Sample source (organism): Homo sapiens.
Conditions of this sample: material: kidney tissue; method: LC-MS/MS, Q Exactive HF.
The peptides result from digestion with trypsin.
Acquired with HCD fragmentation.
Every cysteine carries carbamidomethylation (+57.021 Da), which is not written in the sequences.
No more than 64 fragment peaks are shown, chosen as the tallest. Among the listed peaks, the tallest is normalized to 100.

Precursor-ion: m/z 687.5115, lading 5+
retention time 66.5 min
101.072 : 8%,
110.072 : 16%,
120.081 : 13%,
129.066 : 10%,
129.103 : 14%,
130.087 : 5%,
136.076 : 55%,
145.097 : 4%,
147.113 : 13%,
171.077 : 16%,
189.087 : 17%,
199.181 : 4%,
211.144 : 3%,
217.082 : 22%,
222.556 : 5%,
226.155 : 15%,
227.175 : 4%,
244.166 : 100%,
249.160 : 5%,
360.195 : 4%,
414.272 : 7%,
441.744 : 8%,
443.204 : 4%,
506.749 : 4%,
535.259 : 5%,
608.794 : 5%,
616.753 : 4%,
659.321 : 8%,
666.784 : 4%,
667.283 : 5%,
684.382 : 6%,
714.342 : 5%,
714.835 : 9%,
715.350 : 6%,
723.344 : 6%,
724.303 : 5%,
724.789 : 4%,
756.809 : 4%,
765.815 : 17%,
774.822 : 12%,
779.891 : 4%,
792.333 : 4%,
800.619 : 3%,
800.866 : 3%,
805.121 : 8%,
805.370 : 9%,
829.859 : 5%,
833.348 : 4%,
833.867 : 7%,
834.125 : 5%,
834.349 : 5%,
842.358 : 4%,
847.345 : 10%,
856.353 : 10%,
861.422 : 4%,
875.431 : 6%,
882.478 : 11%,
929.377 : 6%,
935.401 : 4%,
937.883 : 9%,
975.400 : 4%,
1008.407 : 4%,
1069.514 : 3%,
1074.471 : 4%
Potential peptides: {"TDASFHAYDSHTNTYYLQTFGHNTMDAVPK as its M+1 isotope": "90%"}
Mods: none | Backbone bonds with an ion: 17 of 29 | Order not shown by the fragments: T1-D2, A3-D9, S10-H11, N23-D26, A27-V28
Peak annotations: y1 at 147.113, y2 at 244.166, y4 at 414.272, y8 at 875.431, y9 2+ at 506.749, y10 at 1069.514, y10 2+ at 535.259, y11 2+ at 608.794, y12 2+ at 659.321, y13 2+ at 723.344, y14 2+ at 779.891, y15 2+ at 861.422, b2 at 217.082, b9 at 1008.407, b11 2+ at 616.753, b12 2+ at 667.283, b13 2+ at 724.303, b14 2+ at 774.822, b15 2+ at 856.353, b16 2+ at 937.883, y1-H2O at 129.103, y1-NH3 at 130.087, y2-H2O at 226.155, y13-H2O 2+ at 714.342, y13-NH3 2+ at 714.835, b14-H2O 2+ at 765.815, b15-H2O 2+ at 847.345, b16-NH3 2+ at 929.377, a2 at 189.087, ASFH internal at 443.204, imm(Q) at 101.072, imm(H) at 110.072, imm(F) at 120.081, imm(Y) at 136.076